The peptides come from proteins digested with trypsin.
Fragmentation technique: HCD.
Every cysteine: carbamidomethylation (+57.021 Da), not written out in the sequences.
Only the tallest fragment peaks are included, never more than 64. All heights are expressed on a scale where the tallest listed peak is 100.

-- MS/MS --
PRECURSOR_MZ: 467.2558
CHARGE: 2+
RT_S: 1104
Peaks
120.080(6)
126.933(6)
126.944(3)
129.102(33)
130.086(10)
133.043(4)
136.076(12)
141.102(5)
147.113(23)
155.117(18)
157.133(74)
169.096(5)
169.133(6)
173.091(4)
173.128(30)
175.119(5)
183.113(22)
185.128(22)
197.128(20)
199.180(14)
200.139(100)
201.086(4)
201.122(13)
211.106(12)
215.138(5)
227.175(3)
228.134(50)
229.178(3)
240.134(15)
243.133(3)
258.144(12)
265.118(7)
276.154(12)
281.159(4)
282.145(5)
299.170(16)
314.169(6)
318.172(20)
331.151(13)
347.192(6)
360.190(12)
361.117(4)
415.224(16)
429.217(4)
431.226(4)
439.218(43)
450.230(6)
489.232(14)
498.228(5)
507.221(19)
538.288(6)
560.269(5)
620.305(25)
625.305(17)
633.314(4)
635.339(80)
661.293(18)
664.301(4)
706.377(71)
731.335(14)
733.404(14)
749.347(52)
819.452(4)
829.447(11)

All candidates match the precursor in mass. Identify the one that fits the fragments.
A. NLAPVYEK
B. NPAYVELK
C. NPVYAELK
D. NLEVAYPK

(A)
Matching b and y ions: 10 for A, 2 for B, 2 for C and 4 for D.

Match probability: 0.99
Peak assignments: 147.113: y1, 276.154: y2, 439.218: y3, 538.288: y4, 635.339: y5, 318.172: y5(2+), 706.377: y6, 819.452: y7, 228.134: b2, 299.170: b3, 129.102: y1-H2O, 130.086: y1-NH3, 258.144: y2-H2O, 211.106: b2-NH3, 281.159: b3-H2O, 282.145: b3-NH3, 200.139: a2, 141.102: int AP-CO, 157.133: int LA-CO, 169.096: int AP, 169.133: int PV-CO, 185.128: int LA, 197.128: int PV, 360.190: int PVY, 431.226: int APVY, 489.232: int PVYE, 136.076: Imm-Y